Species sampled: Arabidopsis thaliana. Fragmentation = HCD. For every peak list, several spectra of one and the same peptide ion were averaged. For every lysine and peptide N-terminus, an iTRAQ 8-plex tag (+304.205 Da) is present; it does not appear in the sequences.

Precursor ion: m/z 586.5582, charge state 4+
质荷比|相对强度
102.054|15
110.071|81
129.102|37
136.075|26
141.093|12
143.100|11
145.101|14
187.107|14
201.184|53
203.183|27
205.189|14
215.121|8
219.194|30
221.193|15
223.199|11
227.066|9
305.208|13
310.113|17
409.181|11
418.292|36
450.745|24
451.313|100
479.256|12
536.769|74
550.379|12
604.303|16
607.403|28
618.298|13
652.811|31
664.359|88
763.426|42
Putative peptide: LMDVHGDYSAEDVGVK
Confidence in the match: firm, 99%
Mods: only the fixed ones; Chemical formula: C88[13C]14H163N25[15N]2O33S; Theoretical neutral mass: 2342.2038 Da; Backbone bonds with an ion: 10 of 15
Fragment annotation: 451.313 [y1] | 550.379 [y2] | 607.403 [y3] | 418.292 [b1] | 664.359 [b3] | 763.426 [b4] | 450.745 [b5++] | 479.256 [b6++] | 536.769 [b7++] | 618.298 [b8++] | 652.811 [b9-H2O++] | 310.113 [int HGD] | 409.181 [int DVHG] | 102.054 [imm. E] | 110.071 [imm. H] | 136.075 [imm. Y] | 305.208 [tag ion]